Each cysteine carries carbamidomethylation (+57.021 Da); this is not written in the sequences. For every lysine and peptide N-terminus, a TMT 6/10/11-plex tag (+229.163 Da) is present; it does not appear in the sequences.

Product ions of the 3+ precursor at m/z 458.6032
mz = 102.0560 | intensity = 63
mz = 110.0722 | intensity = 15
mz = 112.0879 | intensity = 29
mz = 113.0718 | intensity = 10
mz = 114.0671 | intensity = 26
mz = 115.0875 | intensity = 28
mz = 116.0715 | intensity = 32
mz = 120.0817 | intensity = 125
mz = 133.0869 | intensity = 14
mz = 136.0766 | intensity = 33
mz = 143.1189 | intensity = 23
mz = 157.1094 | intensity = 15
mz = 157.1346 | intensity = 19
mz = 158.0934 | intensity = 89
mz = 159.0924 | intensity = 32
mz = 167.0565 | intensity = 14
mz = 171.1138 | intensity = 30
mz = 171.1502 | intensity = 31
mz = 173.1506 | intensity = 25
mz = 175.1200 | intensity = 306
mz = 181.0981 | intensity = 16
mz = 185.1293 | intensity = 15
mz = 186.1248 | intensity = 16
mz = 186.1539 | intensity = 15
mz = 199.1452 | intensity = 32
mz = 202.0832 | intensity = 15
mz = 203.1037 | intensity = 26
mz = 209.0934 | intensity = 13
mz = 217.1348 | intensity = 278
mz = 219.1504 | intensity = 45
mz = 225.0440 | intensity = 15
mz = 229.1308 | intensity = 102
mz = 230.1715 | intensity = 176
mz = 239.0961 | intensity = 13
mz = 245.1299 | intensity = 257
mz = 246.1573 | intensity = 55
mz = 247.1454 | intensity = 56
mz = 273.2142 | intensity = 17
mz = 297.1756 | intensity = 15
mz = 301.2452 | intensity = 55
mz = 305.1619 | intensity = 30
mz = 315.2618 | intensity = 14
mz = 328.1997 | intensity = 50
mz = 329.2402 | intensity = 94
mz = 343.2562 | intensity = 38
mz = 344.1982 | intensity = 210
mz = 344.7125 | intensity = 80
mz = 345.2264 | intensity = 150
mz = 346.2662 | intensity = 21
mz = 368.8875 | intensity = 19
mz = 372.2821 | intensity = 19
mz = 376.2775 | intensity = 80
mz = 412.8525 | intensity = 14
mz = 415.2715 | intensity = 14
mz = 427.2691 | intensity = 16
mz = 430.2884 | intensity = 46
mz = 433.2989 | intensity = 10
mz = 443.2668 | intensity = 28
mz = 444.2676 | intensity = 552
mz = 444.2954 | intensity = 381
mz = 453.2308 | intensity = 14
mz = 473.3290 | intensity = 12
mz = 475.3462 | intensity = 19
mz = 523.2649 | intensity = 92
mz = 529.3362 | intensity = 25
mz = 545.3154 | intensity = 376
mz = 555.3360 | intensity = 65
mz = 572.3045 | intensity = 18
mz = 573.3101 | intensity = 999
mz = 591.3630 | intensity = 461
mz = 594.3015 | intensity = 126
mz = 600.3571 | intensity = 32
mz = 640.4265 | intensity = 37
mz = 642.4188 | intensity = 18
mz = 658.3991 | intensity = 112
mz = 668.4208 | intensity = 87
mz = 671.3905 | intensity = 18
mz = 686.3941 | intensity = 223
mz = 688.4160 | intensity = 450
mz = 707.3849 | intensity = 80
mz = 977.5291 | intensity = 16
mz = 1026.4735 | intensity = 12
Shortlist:
1. VDEIPFVVAR | secure
PTMs: only the fixed ones
Elemental formula: C61[13C]4H105N14[15N]O17
Precursor mass error: -2.9 ppm
Matched intensity: 81%
Backbone bonds with an ion: 9 of 9
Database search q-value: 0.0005
Source protein: Aconitate hydratase (acnA, Q0K8F1)
Species: Cupriavidus necator
Residues the ladder does not order: none
Peak labels:
ion	m/z
E immonium	102.0560
R-NH3 immonium	112.0879
F immonium	120.0817
int(VA-CO)	143.1189
y1-H2O	157.1094
y1-NH3	158.0934
int(VA)	171.1138
int(VV-CO)	171.1502
y1	175.1200
int(VV)	199.1452
int(PF-CO)	217.1348
int(FV-CO)	219.1504
y2-NH3	229.1308
whole tag	230.1715
int(PF)	245.1299
y2	246.1573
int(FV)	247.1454
a1	301.2452
y3-NH3	328.1997
b1	329.2402
int(PFV)	344.1982
y6^2+	344.7125
y3	345.2264
y4-NH3	427.2691
int(PFVV)	443.2668
b2	444.2676
y4	444.2954
a3	545.3154
b3	573.3101
y5	591.3630
a4	658.3991
y6-NH3	671.3905
b4	686.3941
y6	688.4160

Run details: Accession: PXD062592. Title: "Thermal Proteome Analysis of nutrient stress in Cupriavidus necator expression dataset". Source species: Cupriavidus necator H16. Recorded for this sample: strain: H16; material: cells. Digestion of the proteins employed trypsin. Spectra were acquired on Q Exactive. Multiply charged fragments may be listed at their singly charged m/z, since the data were charge-deconvoluted.